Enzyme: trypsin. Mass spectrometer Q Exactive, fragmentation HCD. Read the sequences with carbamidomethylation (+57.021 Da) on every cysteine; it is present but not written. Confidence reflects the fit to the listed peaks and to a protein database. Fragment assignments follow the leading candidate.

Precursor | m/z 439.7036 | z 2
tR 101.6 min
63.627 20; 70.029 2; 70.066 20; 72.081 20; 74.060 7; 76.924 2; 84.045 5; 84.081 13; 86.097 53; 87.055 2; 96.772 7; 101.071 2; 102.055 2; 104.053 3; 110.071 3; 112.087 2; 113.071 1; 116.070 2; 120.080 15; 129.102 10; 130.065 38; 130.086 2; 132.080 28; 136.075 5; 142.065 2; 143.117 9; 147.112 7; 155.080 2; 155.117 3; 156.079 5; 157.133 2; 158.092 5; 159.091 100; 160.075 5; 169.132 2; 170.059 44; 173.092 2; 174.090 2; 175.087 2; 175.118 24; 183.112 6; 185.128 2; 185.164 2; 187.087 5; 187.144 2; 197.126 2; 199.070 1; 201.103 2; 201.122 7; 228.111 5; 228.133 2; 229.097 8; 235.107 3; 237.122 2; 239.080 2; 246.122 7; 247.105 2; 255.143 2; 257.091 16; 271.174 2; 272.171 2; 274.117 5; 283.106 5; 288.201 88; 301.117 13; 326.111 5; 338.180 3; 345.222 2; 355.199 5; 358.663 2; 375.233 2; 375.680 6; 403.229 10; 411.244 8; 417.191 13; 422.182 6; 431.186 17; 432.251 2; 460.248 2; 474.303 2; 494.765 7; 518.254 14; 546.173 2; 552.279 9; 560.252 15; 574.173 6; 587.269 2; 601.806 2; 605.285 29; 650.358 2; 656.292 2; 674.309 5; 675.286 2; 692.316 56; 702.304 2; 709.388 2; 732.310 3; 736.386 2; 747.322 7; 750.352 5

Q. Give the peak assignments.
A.
- y1 +R, 175.12
- y2 +L, 288.20
- y3 +D, 403.23
- y4 +D, 518.25
- y5 +S, 605.29
- y6 +S, 692.32
- b2 +WS, 274.12
- y1-NH3, 158.09
- y2-NH3, 271.17
- y5-H2O, 587.27
- y6-H2O, 674.31
- y6-NH3, 675.29
- a2, 246.12
- parent-NH3 2+, 431.19
- immonium L/I, 86.10
- immonium R-NH3, 112.09
- immonium W, 159.09

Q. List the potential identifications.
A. WSSDDLR (0.99)

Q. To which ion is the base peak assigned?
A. At m/z 159.091 the ion is immonium W, which denotes the immonium ion of tryptophan.

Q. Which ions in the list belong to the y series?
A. y1, y2, y3, y4, y5 and y6.

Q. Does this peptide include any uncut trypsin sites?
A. There are none.

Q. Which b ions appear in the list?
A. b2.